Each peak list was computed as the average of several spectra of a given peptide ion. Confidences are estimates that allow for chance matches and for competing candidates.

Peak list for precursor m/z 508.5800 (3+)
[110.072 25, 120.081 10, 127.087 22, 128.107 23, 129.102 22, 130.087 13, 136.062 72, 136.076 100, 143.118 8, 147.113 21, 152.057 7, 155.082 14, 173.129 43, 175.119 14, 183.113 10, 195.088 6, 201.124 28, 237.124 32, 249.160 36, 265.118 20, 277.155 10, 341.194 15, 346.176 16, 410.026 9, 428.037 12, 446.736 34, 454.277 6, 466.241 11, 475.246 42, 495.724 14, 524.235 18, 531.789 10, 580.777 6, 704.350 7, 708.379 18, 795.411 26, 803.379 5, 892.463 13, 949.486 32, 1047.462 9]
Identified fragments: 147.11 = y1 +K, 341.19 = y3 +GH, 454.28 = y4 +I, 495.72 = y9^2+, 1047.46 = y10 +G, 524.24 = y10^2+, 580.78 = y11^2+ +L, 201.12 = b2 +VT, 129.10 = y1-H2O, 130.09 = y1-NH3, 708.38 = y7-H3PO4, 795.41 = y8-H3PO4, 892.46 = y9-H3PO4, 446.74 = y9-H3PO4^2+, 949.49 = y10-H3PO4, 475.25 = y10-H3PO4^2+, 531.79 = y11-H3PO4^2+, 183.11 = b2-H2O, 346.18 = b3-H2O, 173.13 = a2, 127.09 = internal GP-CO, 155.08 = internal GP, 195.09 = internal GH, 237.12 = internal TY-CO, 249.16 = internal YL-CO, 265.12 = internal TY, 277.16 = internal YL, 110.07 = immonium H, 136.08 = immonium Y
Top hit: VTYLGPSGS(ph)QIGHK, probability 75%; alternatively VTYLGPS(ph)GSQIGHK, probability 25%
The fragments leave the site open.

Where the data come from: Sample from Escherichia coli. The fragmentation method was HCD.